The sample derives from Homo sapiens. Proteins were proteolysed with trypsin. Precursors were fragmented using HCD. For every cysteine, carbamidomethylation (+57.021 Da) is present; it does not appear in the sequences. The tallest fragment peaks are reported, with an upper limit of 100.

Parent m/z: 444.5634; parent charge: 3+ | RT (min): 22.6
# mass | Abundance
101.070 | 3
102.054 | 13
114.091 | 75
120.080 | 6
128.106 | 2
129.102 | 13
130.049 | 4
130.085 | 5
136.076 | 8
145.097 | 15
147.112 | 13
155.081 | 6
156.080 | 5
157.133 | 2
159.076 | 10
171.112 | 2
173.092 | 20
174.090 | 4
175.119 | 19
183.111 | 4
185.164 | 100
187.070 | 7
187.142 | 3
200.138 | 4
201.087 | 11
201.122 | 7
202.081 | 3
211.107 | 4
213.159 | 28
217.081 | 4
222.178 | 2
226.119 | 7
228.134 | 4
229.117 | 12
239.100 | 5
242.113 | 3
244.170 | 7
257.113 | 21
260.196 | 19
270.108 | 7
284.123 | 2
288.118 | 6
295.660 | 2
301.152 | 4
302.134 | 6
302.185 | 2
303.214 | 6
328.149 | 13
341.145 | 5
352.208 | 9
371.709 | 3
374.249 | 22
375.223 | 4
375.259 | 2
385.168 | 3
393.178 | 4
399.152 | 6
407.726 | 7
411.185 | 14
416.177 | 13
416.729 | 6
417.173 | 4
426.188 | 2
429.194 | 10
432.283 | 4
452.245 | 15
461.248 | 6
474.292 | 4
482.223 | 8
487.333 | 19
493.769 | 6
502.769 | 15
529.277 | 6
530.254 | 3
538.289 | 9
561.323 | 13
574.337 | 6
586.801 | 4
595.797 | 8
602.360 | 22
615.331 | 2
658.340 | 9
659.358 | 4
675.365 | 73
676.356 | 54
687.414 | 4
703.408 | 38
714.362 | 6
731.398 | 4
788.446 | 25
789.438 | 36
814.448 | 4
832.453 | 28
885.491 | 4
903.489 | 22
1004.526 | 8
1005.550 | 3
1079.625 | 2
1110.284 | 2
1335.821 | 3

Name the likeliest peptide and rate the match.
{"(ac)-VDATAETDLAKR": "confident, 99%"}

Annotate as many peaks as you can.
y1 at 175.119 | y2 at 303.214 | y3 at 374.249 | y4 at 487.333 | y4++ at 244.170 | y5 at 602.360 | y6 at 703.408 | y6++ at 352.208 | y7 at 832.453 | y7++ at 416.729 | y8 at 903.489 | y8++ at 452.245 | y9 at 1004.526 | y9++ at 502.769 | y10++ at 538.289 | y11++ at 595.797 | b2 at 257.113 | b3 at 328.149 | b4 at 429.194 | y7-H2O++ at 407.726 | y9-H2O++ at 493.769 | y11-H2O++ at 586.801 | b2-H2O at 239.100 | b4-H2O at 411.185 | b5-H2O at 482.223 | a1 at 114.091 | a2 at 229.117 | DAT-H2O internal at 270.108 | TAE-H2O internal at 284.123 | DAT internal at 288.118 | TAE internal at 302.134 | immonium E at 102.054